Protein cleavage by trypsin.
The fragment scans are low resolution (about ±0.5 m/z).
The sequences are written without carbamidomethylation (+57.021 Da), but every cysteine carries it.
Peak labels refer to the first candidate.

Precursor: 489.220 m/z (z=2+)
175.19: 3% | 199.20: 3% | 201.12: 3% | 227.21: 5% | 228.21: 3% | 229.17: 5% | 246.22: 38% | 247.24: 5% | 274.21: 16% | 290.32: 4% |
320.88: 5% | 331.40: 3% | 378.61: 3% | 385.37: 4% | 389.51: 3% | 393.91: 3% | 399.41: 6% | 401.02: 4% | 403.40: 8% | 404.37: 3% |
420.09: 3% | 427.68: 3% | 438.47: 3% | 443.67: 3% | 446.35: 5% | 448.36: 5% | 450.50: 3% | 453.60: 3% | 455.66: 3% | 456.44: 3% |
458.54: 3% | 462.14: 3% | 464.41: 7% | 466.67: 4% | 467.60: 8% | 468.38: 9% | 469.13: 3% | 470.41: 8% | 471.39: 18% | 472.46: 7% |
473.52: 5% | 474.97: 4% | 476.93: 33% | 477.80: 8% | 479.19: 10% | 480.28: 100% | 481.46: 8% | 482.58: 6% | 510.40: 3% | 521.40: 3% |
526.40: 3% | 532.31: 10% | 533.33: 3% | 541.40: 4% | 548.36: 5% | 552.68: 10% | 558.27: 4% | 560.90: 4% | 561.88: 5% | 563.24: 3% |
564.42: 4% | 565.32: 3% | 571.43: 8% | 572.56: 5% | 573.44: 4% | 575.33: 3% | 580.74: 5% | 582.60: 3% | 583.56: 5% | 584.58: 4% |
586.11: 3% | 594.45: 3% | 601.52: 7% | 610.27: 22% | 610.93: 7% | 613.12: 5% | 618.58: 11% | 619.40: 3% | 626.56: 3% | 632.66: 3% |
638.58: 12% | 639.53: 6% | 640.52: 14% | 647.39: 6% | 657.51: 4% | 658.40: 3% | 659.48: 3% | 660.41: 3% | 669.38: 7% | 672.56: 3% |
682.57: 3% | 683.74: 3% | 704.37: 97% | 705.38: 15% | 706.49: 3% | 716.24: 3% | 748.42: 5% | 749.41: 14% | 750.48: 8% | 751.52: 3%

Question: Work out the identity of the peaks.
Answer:
ion	m/z
y1 +R	175.19
y4 +ELD	532.31
y5 +D	647.39
y6 +G	704.37
b2 +CI	274.21
b5 +GDE	575.33
a2	246.22
parent-18^2	480.28
y4 M+1	533.33
y6 M+1	705.38

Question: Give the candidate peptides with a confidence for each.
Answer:
* CIGDELDR [near certain]

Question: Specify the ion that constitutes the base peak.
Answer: The ion at m/z 480.28 is parent-18^2, corresponding to the whole peptide after loss of water.

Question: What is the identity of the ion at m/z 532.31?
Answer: The ion y4 gives the peak at m/z 532.31; it corresponds to the last 4 residues (ELDR), charge 1+.

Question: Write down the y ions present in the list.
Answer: y1, y4, y5 and y6.

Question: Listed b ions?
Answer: b2 and b5.